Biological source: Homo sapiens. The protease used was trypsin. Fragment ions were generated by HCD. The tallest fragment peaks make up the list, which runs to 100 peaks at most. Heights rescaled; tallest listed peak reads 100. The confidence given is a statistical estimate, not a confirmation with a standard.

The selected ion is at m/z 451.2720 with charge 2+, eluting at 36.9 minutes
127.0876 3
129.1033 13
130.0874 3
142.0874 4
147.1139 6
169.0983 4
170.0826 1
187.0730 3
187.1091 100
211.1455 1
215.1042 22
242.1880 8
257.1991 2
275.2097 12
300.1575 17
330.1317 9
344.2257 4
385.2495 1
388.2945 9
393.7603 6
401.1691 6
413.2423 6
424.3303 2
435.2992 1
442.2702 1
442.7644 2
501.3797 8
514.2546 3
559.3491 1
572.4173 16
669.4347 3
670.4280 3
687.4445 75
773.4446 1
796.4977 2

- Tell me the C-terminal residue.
  K (lysine).

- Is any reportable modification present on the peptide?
  Negative.

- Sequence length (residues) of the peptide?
  Length: 8 residues.

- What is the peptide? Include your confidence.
  DVDALLKK - 0.99

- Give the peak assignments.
  129.10 → y1-H2O
130.09 → y1-NH3
147.11 → y1
187.07 → int DA
187.11 → a2
215.10 → b2
242.19 → int LK
257.20 → y2-H2O
275.21 → y2
300.16 → int DAL
330.13 → b3
344.23 → y6^2+
385.25 → y7-NH3^2+
388.29 → y3
393.76 → y7^2+
401.17 → b4
413.24 → int DALL
442.27 → precursor-H2O^2+
442.76 → precursor-NH3^2+
501.38 → y4
514.25 → b5
572.42 → y5
669.43 → y6-H2O
687.44 → y6

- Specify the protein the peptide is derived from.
  Transcriptional adapter 3 (TADA3, O75528), residues 236 to 243.

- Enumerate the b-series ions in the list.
  b2, b3, b4 and b5.

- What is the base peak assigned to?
  m/z 187.1091 represents a2, namely the first 2 residues (DV), charge 1+, minus CO.